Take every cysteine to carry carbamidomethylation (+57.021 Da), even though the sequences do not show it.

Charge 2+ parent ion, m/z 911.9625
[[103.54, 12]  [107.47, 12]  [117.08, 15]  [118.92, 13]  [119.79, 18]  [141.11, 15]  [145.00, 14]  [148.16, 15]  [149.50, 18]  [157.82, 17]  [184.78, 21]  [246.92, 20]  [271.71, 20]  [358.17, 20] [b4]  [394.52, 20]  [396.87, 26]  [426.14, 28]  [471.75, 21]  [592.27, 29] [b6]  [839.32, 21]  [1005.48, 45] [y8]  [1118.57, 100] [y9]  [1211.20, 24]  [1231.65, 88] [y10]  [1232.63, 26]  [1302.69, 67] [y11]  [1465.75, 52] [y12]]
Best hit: TGAQYAILEESEVREK
ID confidence: probable, 90%
Modifications: none; Molecular formula: C78H127N21O29; Mass error: -0.2 ppm; Order not shown by the fragments: T1-Q4, E9-K16

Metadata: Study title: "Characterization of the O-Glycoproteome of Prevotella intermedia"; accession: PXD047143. Sample: Prevotella intermedia ATCC 25611 = DSM 20706. Proteolysis: trypsin. Note that the instrument was Orbitrap Fusion Lumos.